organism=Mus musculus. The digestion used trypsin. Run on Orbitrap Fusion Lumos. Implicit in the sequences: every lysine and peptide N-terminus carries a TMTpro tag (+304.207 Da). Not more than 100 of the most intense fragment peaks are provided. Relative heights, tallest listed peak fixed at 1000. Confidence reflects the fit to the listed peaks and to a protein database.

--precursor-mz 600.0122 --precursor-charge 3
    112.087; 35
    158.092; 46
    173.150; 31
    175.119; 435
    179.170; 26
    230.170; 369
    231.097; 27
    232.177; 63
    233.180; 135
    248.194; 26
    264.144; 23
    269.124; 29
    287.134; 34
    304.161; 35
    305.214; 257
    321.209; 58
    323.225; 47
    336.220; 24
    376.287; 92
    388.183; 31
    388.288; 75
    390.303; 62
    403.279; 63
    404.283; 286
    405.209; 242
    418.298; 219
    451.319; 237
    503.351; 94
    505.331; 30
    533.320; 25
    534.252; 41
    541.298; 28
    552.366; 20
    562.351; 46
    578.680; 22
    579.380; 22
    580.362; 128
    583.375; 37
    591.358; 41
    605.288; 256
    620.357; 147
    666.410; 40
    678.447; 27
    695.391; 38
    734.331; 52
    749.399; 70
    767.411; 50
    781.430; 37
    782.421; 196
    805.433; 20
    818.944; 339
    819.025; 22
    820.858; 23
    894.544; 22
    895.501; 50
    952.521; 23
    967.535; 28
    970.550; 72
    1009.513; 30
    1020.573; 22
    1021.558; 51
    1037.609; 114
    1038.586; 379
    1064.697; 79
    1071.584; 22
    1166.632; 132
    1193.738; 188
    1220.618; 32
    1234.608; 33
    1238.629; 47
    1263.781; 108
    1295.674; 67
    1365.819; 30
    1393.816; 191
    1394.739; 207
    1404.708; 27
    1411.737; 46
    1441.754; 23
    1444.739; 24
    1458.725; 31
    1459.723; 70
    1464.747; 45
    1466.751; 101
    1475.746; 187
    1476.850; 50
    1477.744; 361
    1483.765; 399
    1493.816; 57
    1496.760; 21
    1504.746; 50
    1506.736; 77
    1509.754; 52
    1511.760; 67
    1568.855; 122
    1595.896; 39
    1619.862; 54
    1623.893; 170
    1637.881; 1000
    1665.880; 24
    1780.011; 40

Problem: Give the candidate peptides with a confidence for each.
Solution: VVEKEAETER
Certainty: 99%

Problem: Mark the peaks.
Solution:
175.119 → y1
404.283 → b1
305.214 → cleaved tag
605.288 → y5
405.209 → y3
1394.739 → y9
1393.816 → b7
1193.738 → b5
1623.893 → b9
1166.632 → y7
503.351 → b2
376.287 → a1
1064.697 → b4
1295.674 → y8
734.331 → y6
1476.850 → b8-H2O
158.092 → y1-NH3
534.252 → y4
304.161 → y2
112.087 → Imm-R-NH3
287.134 → y2-NH3
388.183 → y3-NH3
1365.819 → a7

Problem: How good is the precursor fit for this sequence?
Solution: Calculated m/z: 600.0116; error: +1.0 ppm.

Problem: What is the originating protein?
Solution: Erlin-1 (Erlin1, Q91X78), residues 204 to 213; number of other genes with the same peptide: 1.

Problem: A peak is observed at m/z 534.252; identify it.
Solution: m/z 534.252 is y4: the last 4 residues (ETER), charge 1+.